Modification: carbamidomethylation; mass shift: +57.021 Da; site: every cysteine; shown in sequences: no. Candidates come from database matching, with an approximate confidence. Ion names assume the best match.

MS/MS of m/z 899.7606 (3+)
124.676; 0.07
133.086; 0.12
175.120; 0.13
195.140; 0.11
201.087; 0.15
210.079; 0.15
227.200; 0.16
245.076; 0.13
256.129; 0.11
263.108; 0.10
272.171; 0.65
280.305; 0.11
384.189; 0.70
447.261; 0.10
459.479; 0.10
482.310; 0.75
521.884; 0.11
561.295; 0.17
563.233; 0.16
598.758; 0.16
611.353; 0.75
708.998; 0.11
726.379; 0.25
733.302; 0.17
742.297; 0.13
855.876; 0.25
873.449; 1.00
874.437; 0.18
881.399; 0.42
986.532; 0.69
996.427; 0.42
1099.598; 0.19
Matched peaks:
mz,ion
175.120,y1
272.171,y2
482.310,y4
611.353,y5
726.379,y6
873.449,y7
986.532,y8
256.129,b3
384.189,b4
881.399,b9
996.427,b10
201.087,int EA
245.076,int DE
Top hit: SPAQPDDGIDEAEASNLLFDEPIPR via the M+1 peak (90%)
Elemental formula: C116H178N30O44
Calculated monoisotopic mass: 2695.2613 Da
Taxon: Homo sapiens
Order taken from the database: S1-A3, P5-I9, E11-L17, P22-I23

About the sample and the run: Organism of origin: Homo sapiens. Peptides were generated by digestion with trypsin. Fragmented by HCD.